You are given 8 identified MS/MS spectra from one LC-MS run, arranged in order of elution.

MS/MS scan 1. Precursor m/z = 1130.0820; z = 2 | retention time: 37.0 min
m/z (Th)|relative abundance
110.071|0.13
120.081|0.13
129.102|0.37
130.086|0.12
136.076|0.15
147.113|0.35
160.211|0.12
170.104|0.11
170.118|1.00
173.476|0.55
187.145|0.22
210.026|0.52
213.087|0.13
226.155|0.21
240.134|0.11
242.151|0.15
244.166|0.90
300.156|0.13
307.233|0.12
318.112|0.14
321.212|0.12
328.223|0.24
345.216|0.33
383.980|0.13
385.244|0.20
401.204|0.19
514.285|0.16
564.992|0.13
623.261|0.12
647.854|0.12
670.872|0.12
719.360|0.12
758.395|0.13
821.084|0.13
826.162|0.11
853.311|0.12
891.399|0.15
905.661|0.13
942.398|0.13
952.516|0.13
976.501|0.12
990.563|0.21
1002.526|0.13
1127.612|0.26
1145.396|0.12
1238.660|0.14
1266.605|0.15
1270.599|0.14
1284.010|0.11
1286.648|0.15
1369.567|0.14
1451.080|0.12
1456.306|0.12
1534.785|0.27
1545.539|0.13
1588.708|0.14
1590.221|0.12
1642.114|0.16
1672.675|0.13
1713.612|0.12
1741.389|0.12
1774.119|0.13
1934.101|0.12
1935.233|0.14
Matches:
1. LK(hib)GEMMDLQHGSLFLQTPK (confidence 90%)
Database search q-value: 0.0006 | Observed mass: 2258.149 Da
Ions assigned:
m/z 110.071: imm. H
m/z 120.081: imm. F
m/z 129.102: y(1)-H2O
m/z 130.086: y(1)-NH3
m/z 147.113: y(1)
m/z 226.155: y(2)-H2O
m/z 244.166: y(2)
m/z 318.112: internal-GEM
m/z 328.223: b(2)
m/z 345.216: y(3)
m/z 385.244: b(3)
m/z 401.204: internal-K(hib)GE
m/z 514.285: b(4)
m/z 891.399: b(7)
m/z 990.563: y(9)
m/z 1127.612: y(10)
m/z 1238.660: y(11)-NH3

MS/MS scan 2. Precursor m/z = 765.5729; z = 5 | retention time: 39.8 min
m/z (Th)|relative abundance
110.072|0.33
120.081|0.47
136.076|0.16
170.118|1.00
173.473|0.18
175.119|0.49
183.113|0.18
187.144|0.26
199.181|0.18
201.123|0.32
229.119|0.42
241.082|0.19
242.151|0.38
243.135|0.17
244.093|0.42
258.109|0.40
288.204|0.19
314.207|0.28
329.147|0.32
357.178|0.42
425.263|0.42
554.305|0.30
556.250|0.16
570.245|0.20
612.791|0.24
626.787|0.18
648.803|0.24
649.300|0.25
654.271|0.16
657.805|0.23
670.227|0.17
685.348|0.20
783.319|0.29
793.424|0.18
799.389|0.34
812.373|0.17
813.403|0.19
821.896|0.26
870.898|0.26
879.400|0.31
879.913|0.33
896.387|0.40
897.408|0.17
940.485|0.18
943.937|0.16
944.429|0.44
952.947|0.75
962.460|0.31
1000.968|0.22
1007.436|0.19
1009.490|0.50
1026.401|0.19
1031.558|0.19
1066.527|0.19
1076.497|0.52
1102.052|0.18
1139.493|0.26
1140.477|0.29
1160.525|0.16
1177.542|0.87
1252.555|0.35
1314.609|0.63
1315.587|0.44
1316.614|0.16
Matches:
1. IDQLEC(cam)DHQLIQEALIFDNK(hib)HTNYNMEHIR (confidence 90%)
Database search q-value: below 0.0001 | Observed mass: 3822.828 Da
Ions assigned:
m/z 110.072: imm. H
m/z 120.081: imm. F
m/z 136.076: imm. Y
m/z 175.119: y(1)
m/z 201.123: a(2)
m/z 229.119: b(2)
m/z 242.151: internal-QL
m/z 243.135: internal-LE
m/z 244.093: internal-DQ
m/z 258.109: internal-QE
m/z 288.204: y(2)
m/z 329.147: internal-QEA
m/z 357.178: b(3)
m/z 425.263: y(3)
m/z 554.305: y(4)
m/z 570.245: b(9)^2+
m/z 626.787: b(10)^2+
m/z 648.803: y(10)-H2O^2+
m/z 649.300: y(10)-H2O^2+ isotope
m/z 657.805: y(10)^2+
m/z 685.348: y(5)
m/z 799.389: y(6)
m/z 821.896: y(12)^2+
m/z 870.898: y(13)-NH3^2+
m/z 879.400: y(13)^2+
m/z 943.937: y(14)-H2O^2+
m/z 952.947: y(14)^2+
m/z 962.460: y(7)
m/z 1000.968: y(15)-NH3^2+
m/z 1009.490: y(15)^2+
m/z 1076.497: y(8)
m/z 1139.493: b(9)
m/z 1160.525: y(9)-NH3
m/z 1177.542: y(9)
m/z 1252.555: b(10)
m/z 1314.609: y(10)

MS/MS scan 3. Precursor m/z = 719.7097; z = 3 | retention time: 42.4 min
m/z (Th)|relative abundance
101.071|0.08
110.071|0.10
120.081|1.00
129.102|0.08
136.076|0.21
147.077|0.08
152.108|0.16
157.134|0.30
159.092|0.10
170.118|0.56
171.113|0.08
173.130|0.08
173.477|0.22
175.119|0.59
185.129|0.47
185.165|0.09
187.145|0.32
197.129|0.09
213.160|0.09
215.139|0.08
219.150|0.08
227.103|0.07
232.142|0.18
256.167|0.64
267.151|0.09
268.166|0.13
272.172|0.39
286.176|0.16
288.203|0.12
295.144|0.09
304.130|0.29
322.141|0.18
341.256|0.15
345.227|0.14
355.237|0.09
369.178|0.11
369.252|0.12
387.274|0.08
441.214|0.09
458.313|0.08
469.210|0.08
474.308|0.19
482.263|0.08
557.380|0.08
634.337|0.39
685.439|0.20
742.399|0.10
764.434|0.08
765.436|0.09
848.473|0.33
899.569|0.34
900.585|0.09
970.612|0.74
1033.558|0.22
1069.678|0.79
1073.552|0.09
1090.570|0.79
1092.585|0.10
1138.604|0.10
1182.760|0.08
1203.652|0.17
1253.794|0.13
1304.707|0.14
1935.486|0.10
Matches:
1. SSFFVN(deam)GLTLGGQK(hib)C(cam)SVIR (confidence 85%)
Observed mass: 2156.107 Da
Ions assigned:
m/z 101.071: imm. Q
m/z 120.081: imm. F
m/z 147.077: a(2)
m/z 175.119: y(1)
m/z 288.203: y(2)
m/z 304.130: b(3)-H2O
m/z 322.141: b(3)
m/z 387.274: y(3)
m/z 441.214: a(4)
m/z 469.210: b(4)
m/z 474.308: y(4)
m/z 634.337: y(5)
m/z 848.473: y(6)
m/z 1033.558: y(8)
m/z 1073.552: y(9)-NH3
m/z 1090.570: y(9)
m/z 1203.652: y(10)
m/z 1304.707: y(11)

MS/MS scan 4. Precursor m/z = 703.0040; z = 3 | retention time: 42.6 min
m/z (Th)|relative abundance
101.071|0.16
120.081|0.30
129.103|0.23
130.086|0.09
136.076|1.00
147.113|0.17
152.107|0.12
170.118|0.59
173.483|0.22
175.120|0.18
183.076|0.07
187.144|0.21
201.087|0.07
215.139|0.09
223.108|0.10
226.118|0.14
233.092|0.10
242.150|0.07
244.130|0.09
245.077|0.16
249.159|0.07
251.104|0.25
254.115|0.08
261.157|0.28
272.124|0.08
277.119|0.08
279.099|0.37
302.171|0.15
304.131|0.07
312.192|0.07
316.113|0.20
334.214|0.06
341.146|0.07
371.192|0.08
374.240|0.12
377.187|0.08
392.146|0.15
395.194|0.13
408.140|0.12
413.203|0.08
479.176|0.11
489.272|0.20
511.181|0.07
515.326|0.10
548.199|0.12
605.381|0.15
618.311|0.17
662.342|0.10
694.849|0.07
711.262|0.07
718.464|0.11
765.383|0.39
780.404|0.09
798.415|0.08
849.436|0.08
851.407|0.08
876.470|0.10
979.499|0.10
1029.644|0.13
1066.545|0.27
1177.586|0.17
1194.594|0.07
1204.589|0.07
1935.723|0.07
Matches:
1. YDEAASYIQSK(hib)FEDLNK (confidence 90%)
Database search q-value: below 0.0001 | Observed mass: 2105.990 Da
Ions assigned:
m/z 101.071: imm. Q
m/z 120.081: imm. F
m/z 129.103: y(1)-H2O
m/z 130.086: y(1)-NH3
m/z 136.076: imm. Y
m/z 147.113: y(1)
m/z 183.076: internal-EA-H2O
m/z 201.087: internal-EA
m/z 242.150: internal-IQ
m/z 244.130: y(2)-NH3
m/z 245.077: internal-DE
m/z 251.104: a(2)
m/z 254.115: internal-EAA-H2O
m/z 261.157: y(2)
m/z 272.124: internal-EAA
m/z 277.119: internal-FE
m/z 279.099: b(2)
m/z 302.171: internal-SK(hib)
m/z 316.113: internal-DEA
m/z 374.240: y(3)
m/z 392.146: internal-FED
m/z 408.140: b(3)
m/z 479.176: b(4)
m/z 489.272: y(4)
m/z 618.311: y(5)
m/z 765.383: y(6)
m/z 979.499: y(7)
m/z 1066.545: y(8)
m/z 1177.586: y(9)-NH3
m/z 1194.594: y(9)

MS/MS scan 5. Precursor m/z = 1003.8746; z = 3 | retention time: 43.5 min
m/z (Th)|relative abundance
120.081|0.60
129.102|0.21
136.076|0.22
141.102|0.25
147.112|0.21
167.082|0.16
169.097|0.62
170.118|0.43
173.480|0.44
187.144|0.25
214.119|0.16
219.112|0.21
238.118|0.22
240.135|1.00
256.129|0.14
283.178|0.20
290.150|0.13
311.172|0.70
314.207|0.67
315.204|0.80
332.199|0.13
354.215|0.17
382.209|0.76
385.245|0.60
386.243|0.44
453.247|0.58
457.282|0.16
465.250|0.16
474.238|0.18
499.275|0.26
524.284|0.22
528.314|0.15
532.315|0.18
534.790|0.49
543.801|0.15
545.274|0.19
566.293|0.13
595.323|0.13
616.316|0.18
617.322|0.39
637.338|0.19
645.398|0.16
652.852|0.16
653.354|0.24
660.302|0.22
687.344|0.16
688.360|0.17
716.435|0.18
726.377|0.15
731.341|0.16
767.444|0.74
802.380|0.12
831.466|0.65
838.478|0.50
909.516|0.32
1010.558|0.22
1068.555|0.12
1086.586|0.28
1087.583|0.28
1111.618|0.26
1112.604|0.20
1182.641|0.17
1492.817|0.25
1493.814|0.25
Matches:
1. VK(hib)AFLADPSAFAAAAPAAAATTAAPAAAAAPAK (confidence 90%)
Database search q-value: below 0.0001 | Observed mass: 3008.602 Da
Ions assigned:
m/z 120.081: imm. F
m/z 129.102: y(1)-H2O
m/z 141.102: internal-AP-CO
m/z 147.112: y(1)
m/z 169.097: internal-AP
m/z 214.119: internal-AAA
m/z 219.112: internal-AF
m/z 238.118: internal-PSA-H2O
m/z 240.135: internal-AAP
m/z 256.129: internal-PSA
m/z 290.150: internal-AFA
m/z 311.172: internal-AAAP
m/z 314.207: b(2)
m/z 315.204: y(3)
m/z 332.199: internal-AFL
m/z 382.209: internal-PAAAA
m/z 385.245: b(3)
m/z 386.243: y(4)
m/z 453.247: internal-PAAAAA
m/z 457.282: y(5)
m/z 474.238: internal-PSAFA
m/z 499.275: b(9)-H2O^2+
m/z 528.314: y(6)
m/z 532.315: b(4)
m/z 534.790: b(10)-H2O^2+
m/z 543.801: b(10)^2+
m/z 545.274: internal-PSAFAA
m/z 617.322: b(11)^2+
m/z 645.398: b(5)
m/z 652.852: b(12)^2+
m/z 653.354: y(8)-NH3
m/z 688.360: b(13)^2+
m/z 716.435: b(6)
m/z 767.444: y(9)
m/z 831.466: b(7)
m/z 838.478: y(10)
m/z 909.516: y(11)
m/z 1010.558: y(12)
m/z 1068.555: b(10)-H2O
m/z 1086.586: b(10)
m/z 1087.583: b(10) isotope
m/z 1111.618: y(13)
m/z 1182.641: y(14)
m/z 1492.817: y(18)
m/z 1493.814: y(18) isotope

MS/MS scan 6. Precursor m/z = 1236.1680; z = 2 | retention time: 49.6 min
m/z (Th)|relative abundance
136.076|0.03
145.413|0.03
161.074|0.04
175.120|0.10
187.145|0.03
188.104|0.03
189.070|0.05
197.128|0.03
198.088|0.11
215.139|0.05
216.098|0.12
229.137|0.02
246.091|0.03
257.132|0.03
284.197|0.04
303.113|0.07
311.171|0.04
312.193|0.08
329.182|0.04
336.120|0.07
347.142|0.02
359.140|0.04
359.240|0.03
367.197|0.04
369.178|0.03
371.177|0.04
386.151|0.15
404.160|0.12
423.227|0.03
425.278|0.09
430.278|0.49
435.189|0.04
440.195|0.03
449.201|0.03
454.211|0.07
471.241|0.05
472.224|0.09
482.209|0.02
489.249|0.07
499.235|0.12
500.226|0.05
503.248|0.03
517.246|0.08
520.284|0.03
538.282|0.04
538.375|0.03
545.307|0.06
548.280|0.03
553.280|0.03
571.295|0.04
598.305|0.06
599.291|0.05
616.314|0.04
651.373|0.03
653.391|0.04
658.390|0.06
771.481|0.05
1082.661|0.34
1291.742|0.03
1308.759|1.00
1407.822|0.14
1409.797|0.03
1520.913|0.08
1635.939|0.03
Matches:
1. GMNTLVGYDLVPEPK(hib)IIDAALR (confidence 90%)
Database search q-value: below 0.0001 | Observed mass: 2470.321 Da
Ions assigned:
m/z 136.076: imm. Y
m/z 161.074: a(2)
m/z 175.120: y(1)
m/z 187.145: internal-TL-CO
m/z 188.104: internal-NT-CO
m/z 189.070: b(2)
m/z 197.128: internal-VP
m/z 198.088: internal-NT-H2O
m/z 215.139: internal-TL
m/z 216.098: internal-NT
m/z 246.091: internal-MN
m/z 284.197: internal-PK(hib)-CO
m/z 303.113: b(3)
m/z 311.171: internal-NTL-H2O
m/z 312.193: internal-PK(hib)
m/z 329.182: internal-NTL
m/z 336.120: internal-GYD
m/z 347.142: internal-MNT
m/z 359.240: y(3)
m/z 386.151: b(4)-H2O
m/z 404.160: b(4)
m/z 423.227: internal-VPEP
m/z 425.278: internal-PK(hib)I
m/z 430.278: y(4)
m/z 435.189: internal-VGYD
m/z 449.201: internal-GYDL
m/z 489.249: a(5)
m/z 499.235: b(5)-H2O
m/z 517.246: b(5)
m/z 545.307: y(5)
m/z 598.305: b(6)-H2O
m/z 599.291: b(6)-NH3
m/z 616.314: b(6)
m/z 651.373: internal-PEPK(hib)I
m/z 653.391: internal-PK(hib)IID
m/z 658.390: y(6)
m/z 771.481: y(7)
m/z 1082.661: y(9)
m/z 1308.759: y(11)
m/z 1407.822: y(12)
m/z 1520.913: y(13)
m/z 1635.939: y(14)

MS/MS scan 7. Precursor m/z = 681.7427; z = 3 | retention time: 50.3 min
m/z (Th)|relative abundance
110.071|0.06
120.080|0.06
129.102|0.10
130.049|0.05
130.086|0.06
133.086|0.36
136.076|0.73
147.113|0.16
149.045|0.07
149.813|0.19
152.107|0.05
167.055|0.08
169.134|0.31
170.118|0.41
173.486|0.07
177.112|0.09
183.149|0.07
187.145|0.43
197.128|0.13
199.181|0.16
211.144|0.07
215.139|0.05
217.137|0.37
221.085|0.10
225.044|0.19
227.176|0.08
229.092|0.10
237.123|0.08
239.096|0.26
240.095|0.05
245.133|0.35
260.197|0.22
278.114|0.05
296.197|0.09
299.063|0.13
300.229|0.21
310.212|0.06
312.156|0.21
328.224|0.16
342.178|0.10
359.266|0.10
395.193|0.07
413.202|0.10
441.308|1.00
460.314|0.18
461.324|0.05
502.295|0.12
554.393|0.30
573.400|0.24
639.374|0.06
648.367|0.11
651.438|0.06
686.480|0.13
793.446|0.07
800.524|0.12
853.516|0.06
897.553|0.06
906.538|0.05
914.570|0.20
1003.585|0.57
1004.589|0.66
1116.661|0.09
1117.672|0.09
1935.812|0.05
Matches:
1. LLK(hib)IPVDTYNNILTVLK (confidence 90%)
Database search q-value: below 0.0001 | Observed mass: 2042.206 Da
Ions assigned:
m/z 129.102: y(1)-H2O
m/z 130.086: y(1)-NH3
m/z 136.076: imm. Y
m/z 147.113: y(1)
m/z 199.181: a(2)
m/z 227.176: b(2)
m/z 260.197: y(2)
m/z 310.212: internal-IPV
m/z 312.156: internal-PVD
m/z 328.224: internal-ILT
m/z 342.178: internal-NNI
m/z 359.266: y(3)
m/z 413.202: internal-PVDT
m/z 441.308: b(3)
m/z 460.314: y(4)
m/z 554.393: b(4)
m/z 573.400: y(5)
m/z 651.438: b(5)
m/z 686.480: y(6)
m/z 793.446: y(14)-NH3^2+
m/z 800.524: y(7)
m/z 914.570: y(8)

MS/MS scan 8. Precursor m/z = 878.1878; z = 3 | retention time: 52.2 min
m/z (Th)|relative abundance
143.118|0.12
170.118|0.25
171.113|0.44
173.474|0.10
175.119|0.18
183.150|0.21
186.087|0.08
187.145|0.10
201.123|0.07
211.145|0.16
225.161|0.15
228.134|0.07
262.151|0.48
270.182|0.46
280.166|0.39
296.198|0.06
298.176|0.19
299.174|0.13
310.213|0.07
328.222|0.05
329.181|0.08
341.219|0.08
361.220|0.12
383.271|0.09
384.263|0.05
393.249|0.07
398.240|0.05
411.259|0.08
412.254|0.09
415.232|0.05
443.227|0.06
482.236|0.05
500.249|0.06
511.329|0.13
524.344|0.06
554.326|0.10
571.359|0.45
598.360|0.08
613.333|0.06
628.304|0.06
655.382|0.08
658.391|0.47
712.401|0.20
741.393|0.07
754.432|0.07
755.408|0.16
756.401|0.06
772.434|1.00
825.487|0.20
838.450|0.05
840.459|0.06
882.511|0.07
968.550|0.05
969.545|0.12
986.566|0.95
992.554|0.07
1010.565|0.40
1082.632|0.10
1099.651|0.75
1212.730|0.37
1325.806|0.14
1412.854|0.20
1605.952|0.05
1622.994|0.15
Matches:
1. VAVLGASGGIGQPLSLLLK(hib)NSPLVSR (confidence 90%)
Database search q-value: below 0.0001 | Observed mass: 2631.542 Da
Ions assigned:
m/z 143.118: a(2)
m/z 171.113: b(2)
m/z 175.119: y(1)
m/z 183.150: internal-PL-CO
m/z 186.087: internal-GQ
m/z 201.123: internal-LS
m/z 211.145: internal-PL
m/z 228.134: internal-GGI
m/z 262.151: y(2)
m/z 270.182: b(3)
m/z 280.166: internal-PLS-H2O
m/z 298.176: internal-PLS
m/z 299.174: internal-IGQ
m/z 310.213: internal-PLV
m/z 328.222: internal-LK(hib)
m/z 329.181: internal-K(hib)N
m/z 341.219: internal-AVLG
m/z 361.220: y(3)
m/z 383.271: b(4)
m/z 411.259: internal-PLSL
m/z 511.329: b(6)
m/z 524.344: internal-PLSLL
m/z 554.326: y(5)-NH3
m/z 571.359: y(5)
m/z 598.360: b(7)
m/z 655.382: b(8)
m/z 658.391: y(6)
m/z 712.401: b(9)
m/z 754.432: y(7)-H2O
m/z 755.408: y(7)-NH3
m/z 772.434: y(7)
m/z 825.487: b(10)
m/z 882.511: b(11)
m/z 968.550: y(8)-H2O
m/z 969.545: y(8)-NH3
m/z 986.566: y(8)
m/z 992.554: b(12)-H2O
m/z 1010.565: b(12)
m/z 1082.632: y(9)-NH3
m/z 1099.651: y(9)
m/z 1212.730: y(10)
m/z 1325.806: y(11)
m/z 1412.854: y(12)
m/z 1605.952: y(14)-NH3
m/z 1622.994: y(14)

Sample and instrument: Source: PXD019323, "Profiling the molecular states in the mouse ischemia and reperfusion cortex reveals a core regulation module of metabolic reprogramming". organism=Mus musculus. Brain tissue lysed in 8 M urea, reduced, alkylated, trypsin digested; lactylpeptides enriched with pan anti-lactyllysine antibody beads; nanoLC (EASY-nLC 1000, 15 cm C18) on Q Exactive Plus, DDA top 12. Proteolytic enzyme: trypsin. Spectra were recorded on Q Exactive Plus using HCD fragmentation.